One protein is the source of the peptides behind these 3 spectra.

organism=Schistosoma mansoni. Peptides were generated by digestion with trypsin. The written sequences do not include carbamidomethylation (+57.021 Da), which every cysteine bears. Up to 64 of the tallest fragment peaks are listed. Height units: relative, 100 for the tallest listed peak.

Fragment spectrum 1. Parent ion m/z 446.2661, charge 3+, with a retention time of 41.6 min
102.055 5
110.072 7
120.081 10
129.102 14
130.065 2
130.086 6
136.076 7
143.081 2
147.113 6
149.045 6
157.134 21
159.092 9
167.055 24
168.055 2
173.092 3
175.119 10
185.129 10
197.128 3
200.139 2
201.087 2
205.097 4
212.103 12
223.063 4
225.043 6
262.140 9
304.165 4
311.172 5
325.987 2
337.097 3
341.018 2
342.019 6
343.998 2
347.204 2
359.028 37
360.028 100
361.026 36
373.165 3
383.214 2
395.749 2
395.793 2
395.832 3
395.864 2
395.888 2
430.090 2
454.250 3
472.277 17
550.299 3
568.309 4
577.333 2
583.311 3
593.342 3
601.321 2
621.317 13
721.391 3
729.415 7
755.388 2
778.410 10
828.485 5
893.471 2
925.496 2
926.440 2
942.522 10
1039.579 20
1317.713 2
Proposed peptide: LALPNVKEPIDK (near certain, 99%)
Labelled peaks: {"a(2)": 157.134, "y(9)": 1039.579, "y(4)": 472.277, "y(1)-H2O": 129.102, "y(8)": 942.522, "b(2)": 185.129, "y(2)": 262.140, "y(6)": 729.415, "y(1)": 147.113, "y(1)-NH3": 130.086, "y(7)": 828.485, "imm. E": 102.055, "int. PNV": 311.172, "int. PNVKE": 568.309, "y(5)-H2O": 583.311, "y(8)-NH3": 925.496, "y(5)": 601.321}

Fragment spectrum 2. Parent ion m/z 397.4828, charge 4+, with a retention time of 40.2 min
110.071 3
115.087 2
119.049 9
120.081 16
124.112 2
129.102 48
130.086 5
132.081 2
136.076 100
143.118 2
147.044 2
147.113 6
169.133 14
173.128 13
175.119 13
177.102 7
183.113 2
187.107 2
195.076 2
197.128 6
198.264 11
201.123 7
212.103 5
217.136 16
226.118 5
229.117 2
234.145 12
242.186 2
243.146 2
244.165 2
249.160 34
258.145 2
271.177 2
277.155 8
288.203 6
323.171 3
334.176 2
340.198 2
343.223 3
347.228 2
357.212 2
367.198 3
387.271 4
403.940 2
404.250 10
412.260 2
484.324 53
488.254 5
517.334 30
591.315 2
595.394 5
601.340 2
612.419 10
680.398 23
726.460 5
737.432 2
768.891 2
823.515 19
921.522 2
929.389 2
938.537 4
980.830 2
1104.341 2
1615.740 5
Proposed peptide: YLMLKDPNKPVLR (near certain, 99%)
Labelled peaks: {"imm. Y": 136.076, "y(4)": 484.324, "a(2)": 249.160, "y(7)": 823.515, "int. PV-CO": 169.133, "y(1)": 175.119, "y(5)": 612.419, "b(2)": 277.155, "int. PV": 197.128, "y(2)": 288.203, "y(6)": 726.460, "b(8)²⁺": 488.254, "int. PN": 212.103, "y(5)-NH3": 595.394, "y(3)": 387.271, "y(8)": 938.537, "int. LK": 242.186, "int. PNK": 340.198, "y(2)-NH3": 271.177, "int. LKD": 357.212, "int. NK": 243.146, "y(8)-NH3": 921.522, "y(7)²⁺": 412.260}

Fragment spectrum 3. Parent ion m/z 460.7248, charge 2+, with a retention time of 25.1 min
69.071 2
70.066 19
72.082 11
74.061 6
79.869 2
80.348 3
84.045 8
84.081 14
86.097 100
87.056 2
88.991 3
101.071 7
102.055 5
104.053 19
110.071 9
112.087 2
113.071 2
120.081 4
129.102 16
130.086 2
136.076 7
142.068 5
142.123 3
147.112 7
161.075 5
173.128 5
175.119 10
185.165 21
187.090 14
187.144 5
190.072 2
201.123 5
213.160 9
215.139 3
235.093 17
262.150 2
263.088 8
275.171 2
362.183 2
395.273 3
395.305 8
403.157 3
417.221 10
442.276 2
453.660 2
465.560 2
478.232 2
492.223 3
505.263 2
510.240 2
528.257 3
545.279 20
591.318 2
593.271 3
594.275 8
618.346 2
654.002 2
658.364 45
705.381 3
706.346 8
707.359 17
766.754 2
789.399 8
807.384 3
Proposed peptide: MMLQQNR (near certain, 99%)
Labelled peaks: {"imm. L/I": 86.097, "y(5)": 658.364, "y(4)": 545.279, "imm. M": 104.053, "a(2)": 235.093, "y(3)": 417.221, "y(1)": 175.119, "b(2)": 263.088, "imm. Q-NH3": 84.045, "y(6)": 789.399, "imm. Q": 101.071, "y(4)-NH3": 528.257, "imm. N": 87.056, "imm. R-NH3": 112.087}

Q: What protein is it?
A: Eukaryotic translation initiation factor 3 subunit D (A0A5K4F2J9).

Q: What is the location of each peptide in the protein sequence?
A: MMLQQNR (152-158), LALPNVKEPIDK (223-234), YLMLKDPNKPVLR (568-580).

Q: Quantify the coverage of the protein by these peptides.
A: They cover 32 of 632 residues (5%).